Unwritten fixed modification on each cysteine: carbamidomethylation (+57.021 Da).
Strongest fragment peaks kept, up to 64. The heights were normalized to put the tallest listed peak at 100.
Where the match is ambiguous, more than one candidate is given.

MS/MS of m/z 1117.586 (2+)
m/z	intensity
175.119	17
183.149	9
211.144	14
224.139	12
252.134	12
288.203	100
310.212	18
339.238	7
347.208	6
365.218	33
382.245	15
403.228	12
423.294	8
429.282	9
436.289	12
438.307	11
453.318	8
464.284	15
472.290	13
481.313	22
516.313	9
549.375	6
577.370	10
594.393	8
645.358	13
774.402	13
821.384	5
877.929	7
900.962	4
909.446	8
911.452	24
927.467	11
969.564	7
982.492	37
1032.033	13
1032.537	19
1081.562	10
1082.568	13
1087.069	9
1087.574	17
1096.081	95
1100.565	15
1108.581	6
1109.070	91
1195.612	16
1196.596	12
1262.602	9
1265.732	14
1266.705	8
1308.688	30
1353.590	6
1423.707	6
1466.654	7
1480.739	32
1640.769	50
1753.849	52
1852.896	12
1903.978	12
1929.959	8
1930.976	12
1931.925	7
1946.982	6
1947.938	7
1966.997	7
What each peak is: y_1 at 175.119, int(PL-CO) at 183.149, int(PL) at 211.144, b_2-NH3 at 252.134, y_2 at 288.203, int(PLV) at 310.212, b_3-NH3 at 365.218, b_3 at 382.245, y_3 at 403.228, int(PLVL) at 423.294, a_4 at 453.318, b_4-NH3 at 464.284, b_4 at 481.313, y_4 at 516.313, b_5-NH3 at 577.370, b_5 at 594.393, y_5 at 645.358, y_6 at 774.402, b_8-NH3 at 909.446, y_7 at 911.452, y_8 at 982.492, y_18(2+) at 1032.033, y_18(2+)+i at 1032.537, y_9 at 1081.562, y_9+i at 1082.568, p-H2O(2+) at 1108.581, p-NH3(2+) at 1109.070, y_10 at 1195.612, y_11 at 1308.688, y_12 at 1423.707, y_13 at 1480.739, y_14 at 1640.769, y_15 at 1753.849
Interpretation: (carb)-KPLVLCGDLNVAHEEIDLR
Confidence in the match: confident, 99%
Alternative assignments: none
Molecular formula: C96H160N28O31S
Observed mass: 2233.157 Da
Order not fixed by the main ion series: P2-L3

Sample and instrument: Species: Homo sapiens. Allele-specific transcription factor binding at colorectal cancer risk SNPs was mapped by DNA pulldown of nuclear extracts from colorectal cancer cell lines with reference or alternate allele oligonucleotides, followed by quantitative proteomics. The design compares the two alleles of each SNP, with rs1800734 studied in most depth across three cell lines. The digestion used trypsin. Fragmentation mode: HCD.